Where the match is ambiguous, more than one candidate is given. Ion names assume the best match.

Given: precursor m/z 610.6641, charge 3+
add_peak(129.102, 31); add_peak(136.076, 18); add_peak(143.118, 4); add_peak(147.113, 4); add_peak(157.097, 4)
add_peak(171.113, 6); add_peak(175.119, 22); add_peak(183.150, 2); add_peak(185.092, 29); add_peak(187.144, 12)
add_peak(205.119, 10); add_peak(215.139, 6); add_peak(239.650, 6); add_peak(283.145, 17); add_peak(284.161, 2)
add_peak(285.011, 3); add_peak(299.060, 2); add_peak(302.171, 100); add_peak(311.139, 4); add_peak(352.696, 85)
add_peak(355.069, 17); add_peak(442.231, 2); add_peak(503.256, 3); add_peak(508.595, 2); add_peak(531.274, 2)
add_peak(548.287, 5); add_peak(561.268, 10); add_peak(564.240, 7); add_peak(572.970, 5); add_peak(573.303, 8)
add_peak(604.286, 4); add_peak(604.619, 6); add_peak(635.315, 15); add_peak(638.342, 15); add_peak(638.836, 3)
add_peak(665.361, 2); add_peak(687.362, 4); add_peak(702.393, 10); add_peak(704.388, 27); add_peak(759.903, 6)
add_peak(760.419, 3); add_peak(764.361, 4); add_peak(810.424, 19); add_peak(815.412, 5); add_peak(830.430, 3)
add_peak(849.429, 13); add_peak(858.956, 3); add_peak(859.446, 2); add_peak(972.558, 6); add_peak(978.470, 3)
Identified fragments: y(1) +R = 175.12, y(3)^2 +FR = 239.65, y(5) +PE = 704.39, y(5)^2 = 352.70, y(8)^2 +LED = 531.27, y(10)^2 +TL = 638.34, y(11)^2 +K = 702.39, y(12)^2 +D = 759.90, y(13)^2 +T = 810.42, y(14)^2 +P = 858.96, y(14)^3 = 572.97, y(5)-NH3 = 687.36, a(2) = 183.15, PTDK internal = 442.23, y(14)^3 M+1 = 573.30
Best hit: LPTDKTLLEDPEFRR
Estimated confidence: firm, 99%
Also possible: none found
Molecular formula: C81H132N22O26; Calculated monoisotopic mass: 1828.9683 Da; Bonds covered: 9 of 14; Precursor neutral mass: 1828.970 Da

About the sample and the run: The material is from Arabidopsis thaliana. Experimental condition: strain: Col-0; material: roots; treatment: naphthyl acetic acid; dose: 5 µM; time: 3 days after treatment (17 days growth); medium: 0.3x Murashige and Skoog, 1% sucrose, liquid; extract: anti-GFP co-immunoprecipitation of crosslinked microsomes. Enzymatic digestion was performed using trypsin. These spectra were measured on Q Exactive.